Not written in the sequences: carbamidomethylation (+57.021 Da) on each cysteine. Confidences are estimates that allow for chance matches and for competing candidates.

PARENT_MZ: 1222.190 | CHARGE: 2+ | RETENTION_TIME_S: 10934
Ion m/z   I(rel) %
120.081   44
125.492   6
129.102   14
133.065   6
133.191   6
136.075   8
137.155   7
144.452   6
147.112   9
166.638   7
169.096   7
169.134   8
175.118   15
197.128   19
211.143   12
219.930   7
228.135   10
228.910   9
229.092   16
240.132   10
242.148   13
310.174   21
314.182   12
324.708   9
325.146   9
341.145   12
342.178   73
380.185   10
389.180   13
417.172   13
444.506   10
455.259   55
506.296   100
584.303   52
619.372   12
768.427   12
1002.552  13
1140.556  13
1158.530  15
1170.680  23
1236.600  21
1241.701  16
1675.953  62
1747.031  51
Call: [Carbamyl]-ANLLEIAPHLSAPLPIMLPVYK 99%
Elemental formula: C115H187N27O29S
Calculated monoisotopic mass: 2442.3709 Da
Share of listed intensity explained: 69%
Source protein: Glycerol-3-phosphate dehydrogenase, mitochondrial (GPD2, P43304)
Protein's organism: Homo sapiens
Measured neutral mass: 2442.365 Da
Stretches of unproven order: A1-N2, P8-H9, L10-A12, P13-M17, P19-V20
Matched peaks: y1-H2O at 129.102; immonium Y at 136.075; y1 at 147.112; AP internal at 169.096; PV-CO internal at 169.134; PV internal at 197.128; PL internal at 211.143; NL internal at 228.135; b2 at 229.092; y2 at 310.174; a3 at 314.182; b3-NH3 at 325.146; b3 at 342.178; b4 at 455.259; y4 at 506.296; b5 at 584.303; y5 at 619.372; b7 at 768.427; b9 at 1002.552; y10 at 1170.680; y15 at 1675.953; y16 at 1747.031

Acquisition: The specimen is from Homo sapiens. Experimental condition: run type: fraction series; strain: HEK293; material: cells; dose: 1 mg peptide; fraction: 03. Protein digestion was performed with trypsin. Fragmentation | HCD.